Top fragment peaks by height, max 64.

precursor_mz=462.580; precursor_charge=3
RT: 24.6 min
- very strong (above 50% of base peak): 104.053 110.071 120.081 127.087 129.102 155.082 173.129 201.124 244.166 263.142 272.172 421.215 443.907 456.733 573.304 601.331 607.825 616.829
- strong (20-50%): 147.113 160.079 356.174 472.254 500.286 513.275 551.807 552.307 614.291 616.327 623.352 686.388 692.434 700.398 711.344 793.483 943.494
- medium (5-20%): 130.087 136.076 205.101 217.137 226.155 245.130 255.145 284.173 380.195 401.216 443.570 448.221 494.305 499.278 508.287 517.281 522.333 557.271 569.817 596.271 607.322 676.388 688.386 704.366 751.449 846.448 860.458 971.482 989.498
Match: GPEGFFKELHPK, secure
PTMs: none
Chemical formula: C66H96N16O17
Theoretical neutral mass: 1384.7139 Da
Matched intensity: 30%
Backbone bonds with an ion: 8 of 11
Neutral mass: 1384.718 Da
Peaks accounted for: a2 at 127.087, y1-18 at 129.102, y2 at 244.166, imm. F at 120.081, imm. H at 110.071, b2 at 155.082, y5 at 623.352, y1 at 147.113, y10^2 at 616.327, y9^2 at 551.807, y2-18 at 226.155, y10-18^2 at 607.322, y11^3 at 443.570, ELH internal at 380.195, y6 at 751.449, y4 at 494.305, KELH internal at 508.287, y1-17 at 130.087
Probably co-isolated: KAEPFIVTVEPR [z=3] - y2 at 272.172, y3 at 401.216, y4 at 500.286, b5 at 573.304, y5 at 601.331, b6 at 686.388, y6 at 700.398

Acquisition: Organisms in this study: Nitratidesulfovibrio vulgaris str. Hildenborough and Methanococcus maripaludis S2. Sample conditions: treatment: monoculture; material: whole cells; medium: CCMA medium, anaerobic, 37 °C; time: stationary phase. Cleavage enzyme: trypsin. Spectra from Orbitrap Exploris 480, fragmentation method HCD.